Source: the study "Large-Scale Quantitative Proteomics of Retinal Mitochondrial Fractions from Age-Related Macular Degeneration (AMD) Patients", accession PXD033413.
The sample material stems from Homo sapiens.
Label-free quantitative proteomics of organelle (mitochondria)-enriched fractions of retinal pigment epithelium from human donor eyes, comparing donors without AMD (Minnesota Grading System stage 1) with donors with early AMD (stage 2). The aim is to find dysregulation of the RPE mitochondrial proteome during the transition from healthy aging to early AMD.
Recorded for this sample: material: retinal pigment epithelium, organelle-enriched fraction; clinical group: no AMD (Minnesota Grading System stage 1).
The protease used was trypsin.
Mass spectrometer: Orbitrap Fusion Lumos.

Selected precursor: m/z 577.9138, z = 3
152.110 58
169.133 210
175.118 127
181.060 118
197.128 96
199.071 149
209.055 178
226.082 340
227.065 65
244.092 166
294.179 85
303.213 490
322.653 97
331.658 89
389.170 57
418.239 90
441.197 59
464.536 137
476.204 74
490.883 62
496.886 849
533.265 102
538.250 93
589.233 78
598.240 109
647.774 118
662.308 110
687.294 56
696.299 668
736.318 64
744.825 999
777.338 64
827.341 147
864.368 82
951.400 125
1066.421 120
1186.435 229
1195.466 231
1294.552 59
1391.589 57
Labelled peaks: 175.118 [y1+ +R]; 303.213 [y2+ +K]; 152.110 [y2++]; 418.239 [y3+ +D]; 533.265 [y4+ +D]; 662.308 [y5+ +E]; 331.658 [y5++]; 777.338 [y6+ +D]; 389.170 [y6++]; 864.368 [y7+ +S]; 951.400 [y8+ +S]; 476.204 [y8++]; 1066.421 [y9+ +D]; 1195.466 [y10+ +E]; 598.240 [y10++]; 647.774 [y11++ +V]; 1391.589 [y12+ +P]; 696.299 [y12++]; 464.536 [y12+++]; 744.825 [y13++ +P]; 496.886 [y13+++]; 244.092 [b2+ +EN]; 322.653 [y5-H2O++]; 589.233 [y10-H2O++]; 687.294 [y12-H2O++]; 736.318 [y13-NH3++]; 226.082 [b2-H2O+]; 227.065 [b2-NH3+]; 169.133 [int PV-CO]; 197.128 [int PV]; 294.179 [int PPV]; 441.197 [int PVED]; 538.250 [int PPVED]
Best hit: ENPPVEDSSDEDDKR
Confidence in the match: 0.99
Could also be: none close
Mods: none | Chemical formula: C68H106N20O33 | Precursor error: -2.0 ppm | Share of listed intensity explained: 87% | Cleavages seen: 13 of 14 | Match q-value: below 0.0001 | Organism: Homo sapiens | Neutral mass: 1730.720 Da